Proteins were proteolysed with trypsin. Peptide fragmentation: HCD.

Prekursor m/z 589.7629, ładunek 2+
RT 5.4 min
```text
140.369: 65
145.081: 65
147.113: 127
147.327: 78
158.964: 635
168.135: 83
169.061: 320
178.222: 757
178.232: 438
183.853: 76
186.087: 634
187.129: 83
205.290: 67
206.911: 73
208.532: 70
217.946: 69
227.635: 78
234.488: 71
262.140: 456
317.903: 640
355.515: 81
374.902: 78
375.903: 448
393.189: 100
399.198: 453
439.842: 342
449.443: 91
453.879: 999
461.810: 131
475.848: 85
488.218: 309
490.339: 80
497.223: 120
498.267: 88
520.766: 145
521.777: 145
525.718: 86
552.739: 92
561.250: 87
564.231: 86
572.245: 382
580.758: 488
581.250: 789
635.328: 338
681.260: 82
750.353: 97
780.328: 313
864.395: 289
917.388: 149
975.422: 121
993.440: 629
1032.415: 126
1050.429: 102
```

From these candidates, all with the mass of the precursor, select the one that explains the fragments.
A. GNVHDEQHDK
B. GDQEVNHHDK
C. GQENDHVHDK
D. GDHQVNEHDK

C

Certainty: high
Peaks accounted for: [(581.25, "prec-NH3^2"), (186.09, "b2"), (993.44, "y8"), (580.76, "prec-H2O^2"), (262.14, "y2"), (399.20, "y3"), (635.33, "y5"), (169.06, "b2-NH3"), (780.33, "b7"), (488.22, "y8-H2O^2"), (864.40, "y7"), (917.39, "b8"), (147.11, "y1"), (1032.42, "b9"), (975.42, "y8-H2O"), (497.22, "y8^2"), (750.35, "y6"), (552.74, "y9-NH3^2"), (498.27, "y4"), (561.25, "y9^2"), (681.26, "b6")]